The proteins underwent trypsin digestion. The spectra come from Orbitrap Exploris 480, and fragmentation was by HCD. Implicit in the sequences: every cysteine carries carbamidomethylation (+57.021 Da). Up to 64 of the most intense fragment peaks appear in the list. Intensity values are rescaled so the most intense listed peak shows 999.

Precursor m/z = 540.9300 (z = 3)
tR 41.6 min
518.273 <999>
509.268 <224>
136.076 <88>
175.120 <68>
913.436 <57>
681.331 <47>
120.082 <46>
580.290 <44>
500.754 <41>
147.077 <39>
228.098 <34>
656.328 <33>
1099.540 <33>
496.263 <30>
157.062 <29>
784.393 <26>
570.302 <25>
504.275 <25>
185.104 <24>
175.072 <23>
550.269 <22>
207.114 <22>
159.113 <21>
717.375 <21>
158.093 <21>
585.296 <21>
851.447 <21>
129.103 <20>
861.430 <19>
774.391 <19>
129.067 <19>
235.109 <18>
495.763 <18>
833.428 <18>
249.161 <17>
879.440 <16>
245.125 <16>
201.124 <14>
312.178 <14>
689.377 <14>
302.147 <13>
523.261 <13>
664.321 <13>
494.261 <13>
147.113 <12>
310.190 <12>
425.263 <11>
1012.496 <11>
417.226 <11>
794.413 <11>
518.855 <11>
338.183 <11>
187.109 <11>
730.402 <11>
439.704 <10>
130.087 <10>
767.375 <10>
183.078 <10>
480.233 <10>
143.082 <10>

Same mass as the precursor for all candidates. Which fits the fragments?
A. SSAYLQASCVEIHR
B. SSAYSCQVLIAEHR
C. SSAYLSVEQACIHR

Choose C, SSAYLSVEQACIHR.

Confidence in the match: 0.99
Matched peaks:
imm. Y	136.076
y1	175.120
y7	913.436
a2	147.077
b3-H2O	228.098
y5	656.328
y9	1099.540
b2-H2O	157.062
y6	784.393
b2	175.072
y9++	550.269
y1-NH3	158.093
y4	585.296
y2	312.178
y3	425.263
y8	1012.496
y13++	767.375